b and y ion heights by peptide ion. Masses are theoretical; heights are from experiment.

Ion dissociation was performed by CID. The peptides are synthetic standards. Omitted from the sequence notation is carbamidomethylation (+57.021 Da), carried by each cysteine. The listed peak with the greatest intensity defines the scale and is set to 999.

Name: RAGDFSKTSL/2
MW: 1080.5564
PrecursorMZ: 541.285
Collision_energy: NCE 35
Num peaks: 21
219.134 101 y2
285.167 22 b3
320.182 90 y3
341.692 11 y6(2+)
381.698 56 b7(2+)
399.206 22 y7(2+)
400.194 999 b4
427.716 22 y8(2+)
432.222 404 b8(2+)
448.277 90 y4
463.235 34 y9(2+)
475.738 427 b9(2+)
535.309 11 y5
547.262 90 b5
634.294 258 b6
682.377 517 y6
762.389 943 b7
854.425 11 y8
863.437 123 b8
925.463 22 y9
950.469 79 b9

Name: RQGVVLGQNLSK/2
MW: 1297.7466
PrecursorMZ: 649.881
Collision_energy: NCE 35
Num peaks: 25
234.145 313 y2
285.167 60 b2
327.208 15 b6(2+)
342.188 60 b3
347.229 179 y3
355.719 30 b7(2+)
419.748 89 b8(2+)
441.257 343 b4
461.272 239 y4
476.770 358 b9(2+)
533.312 328 b10(2+)
540.325 835 b5
576.828 89 b11(2+)
589.330 45 y5
653.409 522 b6
710.431 328 b7
759.436 343 y7
838.489 745 b8
858.504 209 y8
952.532 835 b9
957.573 15 y9
1014.594 75 y10
1065.616 999 b10
1142.653 134 y11
1152.648 581 b11

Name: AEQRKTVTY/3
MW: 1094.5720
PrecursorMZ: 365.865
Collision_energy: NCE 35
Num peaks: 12
182.081 240 y1
201.087 60 b2
283.129 30 y2
306.174 80 y5(2+)
307.174 20 b5(2+)
357.698 40 b6(2+)
407.233 50 b7(2+)
448.253 120 y7(2+)
457.756 999 b8(2+)
483.245 10 y4
512.775 60 y8(2+)
714.389 30 b6

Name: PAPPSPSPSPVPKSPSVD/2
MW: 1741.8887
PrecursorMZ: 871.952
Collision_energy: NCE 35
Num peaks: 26
417.198 90 y4
450.235 20 b5
504.230 50 y5
632.325 10 y6
634.320 20 b7
663.856 20 b14(2+)
712.383 40 b15(2+)
729.378 240 y7
731.372 30 b8
739.380 70 y15(2+)
755.899 30 b16(2+)
787.907 999 y16(2+)
805.433 150 b17(2+)
818.404 40 b9
823.425 20 y17(2+)
828.446 30 y8
925.499 30 y9
1014.525 400 b11
1109.584 40 y11
1111.578 20 b12
1239.673 90 b13
1293.668 60 y13
1326.705 70 b14
1380.701 10 y14
1477.753 40 y15
1574.806 100 y16

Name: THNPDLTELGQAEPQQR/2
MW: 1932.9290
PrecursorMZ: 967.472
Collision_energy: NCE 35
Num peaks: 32
353.157 95 b3
450.210 48 b4
454.709 71 b8(2+)
457.228 71 y8(2+)
511.251 71 b9(2+)
528.289 666 y4
565.237 71 b5
603.791 214 b11(2+)
628.815 48 y11(2+)
639.310 214 b12(2+)
657.331 285 y5
678.321 190 b6
728.369 143 y6
752.357 48 b14(2+)
779.368 71 b7
791.397 190 y14(2+)
848.418 119 y15(2+)
856.427 71 y7
908.411 95 b8
913.449 666 y8
916.948 48 y16(2+)
1021.495 238 b9
1026.533 262 y9
1078.516 95 b10
1155.575 262 y10
1206.575 71 b11
1256.623 190 y11
1277.612 143 b12
1369.707 238 y12
1406.655 547 b13
1581.787 999 y14
1695.830 357 y15

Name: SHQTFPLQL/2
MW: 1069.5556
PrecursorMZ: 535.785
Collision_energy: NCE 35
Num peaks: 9
260.160 50 y2
349.666 10 b6(2+)
406.208 50 b7(2+)
454.204 20 b4
470.297 999 y4
601.273 350 b5
617.366 20 y5
811.410 100 b7
939.468 20 b8

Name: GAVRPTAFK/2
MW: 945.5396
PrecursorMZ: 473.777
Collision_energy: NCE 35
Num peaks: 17
147.113 90 y1
228.134 10 b3
294.181 150 y2
327.190 30 b7(2+)
360.214 20 y6(2+)
365.218 40 y3
384.235 130 b4
400.724 120 b8(2+)
409.748 80 y7(2+)
445.266 40 y8(2+)
466.266 20 y4
563.319 160 y5
582.336 60 b6
653.373 609 b7
719.420 50 y6
800.441 999 b8
818.488 150 y7